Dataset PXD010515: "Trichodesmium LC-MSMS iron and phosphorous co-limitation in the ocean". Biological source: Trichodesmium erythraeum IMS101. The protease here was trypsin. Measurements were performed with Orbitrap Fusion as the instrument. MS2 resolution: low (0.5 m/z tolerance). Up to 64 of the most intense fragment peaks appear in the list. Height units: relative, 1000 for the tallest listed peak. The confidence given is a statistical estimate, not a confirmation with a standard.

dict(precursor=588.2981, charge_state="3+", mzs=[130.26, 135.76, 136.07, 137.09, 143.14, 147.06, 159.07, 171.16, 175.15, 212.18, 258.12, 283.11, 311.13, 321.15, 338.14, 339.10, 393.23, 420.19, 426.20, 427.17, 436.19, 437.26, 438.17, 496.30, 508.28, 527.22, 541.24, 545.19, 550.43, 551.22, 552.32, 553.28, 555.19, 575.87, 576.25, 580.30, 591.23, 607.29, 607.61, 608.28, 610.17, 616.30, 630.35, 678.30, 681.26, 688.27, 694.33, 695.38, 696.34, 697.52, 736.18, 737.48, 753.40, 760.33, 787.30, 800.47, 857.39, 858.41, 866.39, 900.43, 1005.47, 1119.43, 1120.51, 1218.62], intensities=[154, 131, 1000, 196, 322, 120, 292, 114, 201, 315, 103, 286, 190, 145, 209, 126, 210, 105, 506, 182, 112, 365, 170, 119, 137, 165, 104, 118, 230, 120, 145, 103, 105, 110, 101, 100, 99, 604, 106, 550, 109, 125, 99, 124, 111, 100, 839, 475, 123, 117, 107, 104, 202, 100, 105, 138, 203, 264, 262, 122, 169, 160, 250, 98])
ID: GIYPNVDFYSGLVYR [99%]
Elemental formula: C84H119N19O23
Monoisotopic mass: 1761.8726 Da
Mass error: -0.1 ppm
Matched intensity: 42%
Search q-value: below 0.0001
Protein match: Citrate synthase (Tery_1580, Q115G4)
Location: 311-325
Organism: Trichodesmium erythraeum
Precursor neutral mass: 1761.872 Da
Residues whose order the peaks leave open: G1-I2, Y3-N5, D7-F8
Peak labels:
Y immonium: 136.07
a2: 143.14
b2: 171.16
y1: 175.15
y2-NH3: 321.15
y2: 338.14
y3-NH3 or y7-H2O^2+: 420.19
y3: 437.26
b5-H2O: 527.22
b5: 545.19
y4: 550.43
y5: 607.29
a6: 616.30
y6: 694.33
y6 M+1: 695.38
y7: 857.39
y9: 1119.43
y10: 1218.62